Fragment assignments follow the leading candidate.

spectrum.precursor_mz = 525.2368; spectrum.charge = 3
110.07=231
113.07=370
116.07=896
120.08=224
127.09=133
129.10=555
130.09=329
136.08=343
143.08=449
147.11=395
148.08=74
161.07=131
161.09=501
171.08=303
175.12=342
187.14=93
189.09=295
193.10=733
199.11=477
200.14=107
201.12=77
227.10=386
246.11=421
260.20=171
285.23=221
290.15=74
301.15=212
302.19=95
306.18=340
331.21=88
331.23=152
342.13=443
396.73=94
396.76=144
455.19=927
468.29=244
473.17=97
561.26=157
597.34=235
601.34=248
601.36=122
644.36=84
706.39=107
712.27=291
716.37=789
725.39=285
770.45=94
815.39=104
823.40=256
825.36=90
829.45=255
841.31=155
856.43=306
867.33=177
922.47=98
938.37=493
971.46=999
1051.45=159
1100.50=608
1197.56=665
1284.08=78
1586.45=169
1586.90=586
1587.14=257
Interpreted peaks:
147.11: y1 +K
260.20: y2 +I
331.23: y3 +A
468.29: y4 +H
597.34: y5 +E
725.39: y6 +Q
856.43: y7 +M
971.46: y8 +D
1100.50: y9 +E
1197.56: y10 +P
189.09: b2 +ST
246.11: b3 +G
129.10: y1-H2O
130.09: y1-NH3
171.08: b2-H2O
161.09: a2
342.13: internal-PED
473.17: internal-MPED
110.07: immonium H
Hits:
  STGMPEDMQEHAIK	near certain
Mods: none | Formula: C64H104N18O24S2 | Mass error: -1.7 ppm | Protein: Dynein light chain (c3412_g1_i1, A0A146MGF5) | Protein's organism: Schistosoma mansoni | Precursor neutral mass: 1572.689 Da
Probably mixed in: QVYVDDVGR [z=2] - y1 175.12, y3 331.21, y5 561.26, y7 823.40, y8 922.47

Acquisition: The sample was prepared from Schistosoma mansoni. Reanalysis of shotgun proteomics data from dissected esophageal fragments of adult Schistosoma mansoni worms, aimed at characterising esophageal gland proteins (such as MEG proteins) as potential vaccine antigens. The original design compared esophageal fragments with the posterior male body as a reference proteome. Sample conditions: material: esophageal fragment of adult worm; time: adult, 45 days after mouse infection. Enzyme used for proteolysis: trypsin. The mass spectrometer was Q Exactive HF.